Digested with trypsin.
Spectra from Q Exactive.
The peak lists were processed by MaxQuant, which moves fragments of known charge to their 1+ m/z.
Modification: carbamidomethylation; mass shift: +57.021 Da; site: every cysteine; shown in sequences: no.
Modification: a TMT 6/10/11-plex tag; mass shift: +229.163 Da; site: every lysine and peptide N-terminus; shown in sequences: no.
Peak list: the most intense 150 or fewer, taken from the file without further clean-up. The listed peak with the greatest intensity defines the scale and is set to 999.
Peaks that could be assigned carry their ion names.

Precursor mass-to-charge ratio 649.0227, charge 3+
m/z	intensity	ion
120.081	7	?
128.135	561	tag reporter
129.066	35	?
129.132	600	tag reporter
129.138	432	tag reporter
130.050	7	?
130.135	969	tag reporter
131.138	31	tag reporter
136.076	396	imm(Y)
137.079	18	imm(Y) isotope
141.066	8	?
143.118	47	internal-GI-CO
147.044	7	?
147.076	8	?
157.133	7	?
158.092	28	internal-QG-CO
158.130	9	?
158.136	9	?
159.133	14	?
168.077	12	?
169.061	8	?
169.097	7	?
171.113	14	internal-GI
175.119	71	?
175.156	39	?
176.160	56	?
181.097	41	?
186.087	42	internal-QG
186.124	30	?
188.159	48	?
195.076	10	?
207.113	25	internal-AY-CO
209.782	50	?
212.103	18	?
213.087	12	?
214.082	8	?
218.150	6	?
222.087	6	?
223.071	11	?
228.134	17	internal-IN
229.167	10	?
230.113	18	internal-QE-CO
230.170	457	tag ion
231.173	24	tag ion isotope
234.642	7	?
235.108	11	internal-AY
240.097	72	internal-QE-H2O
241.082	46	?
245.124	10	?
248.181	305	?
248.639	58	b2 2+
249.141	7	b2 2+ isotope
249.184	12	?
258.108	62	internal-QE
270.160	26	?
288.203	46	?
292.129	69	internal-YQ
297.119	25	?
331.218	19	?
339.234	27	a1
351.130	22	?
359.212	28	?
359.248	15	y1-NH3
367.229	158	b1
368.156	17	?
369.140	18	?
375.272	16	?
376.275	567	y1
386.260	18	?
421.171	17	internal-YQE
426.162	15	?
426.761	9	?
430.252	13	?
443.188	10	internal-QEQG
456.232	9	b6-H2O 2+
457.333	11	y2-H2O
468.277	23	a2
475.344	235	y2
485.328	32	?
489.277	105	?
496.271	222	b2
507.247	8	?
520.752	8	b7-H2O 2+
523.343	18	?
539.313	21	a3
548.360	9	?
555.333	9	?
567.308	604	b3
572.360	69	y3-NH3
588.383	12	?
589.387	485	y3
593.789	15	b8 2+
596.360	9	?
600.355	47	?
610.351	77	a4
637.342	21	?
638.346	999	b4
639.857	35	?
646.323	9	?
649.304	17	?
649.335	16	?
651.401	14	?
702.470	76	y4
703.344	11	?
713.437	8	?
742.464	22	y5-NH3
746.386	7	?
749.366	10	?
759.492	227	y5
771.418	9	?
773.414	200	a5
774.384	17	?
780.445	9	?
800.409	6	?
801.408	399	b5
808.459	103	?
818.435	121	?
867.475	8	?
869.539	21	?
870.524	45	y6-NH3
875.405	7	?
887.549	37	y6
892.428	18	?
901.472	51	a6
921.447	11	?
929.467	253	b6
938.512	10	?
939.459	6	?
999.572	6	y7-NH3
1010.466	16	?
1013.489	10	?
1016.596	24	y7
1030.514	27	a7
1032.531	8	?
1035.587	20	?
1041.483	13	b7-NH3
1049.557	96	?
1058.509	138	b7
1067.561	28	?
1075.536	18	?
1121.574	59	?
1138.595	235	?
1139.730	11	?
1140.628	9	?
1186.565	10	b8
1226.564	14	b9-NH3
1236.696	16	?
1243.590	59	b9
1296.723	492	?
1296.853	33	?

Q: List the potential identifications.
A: HEAAYQEQGINVK [very high, 99%]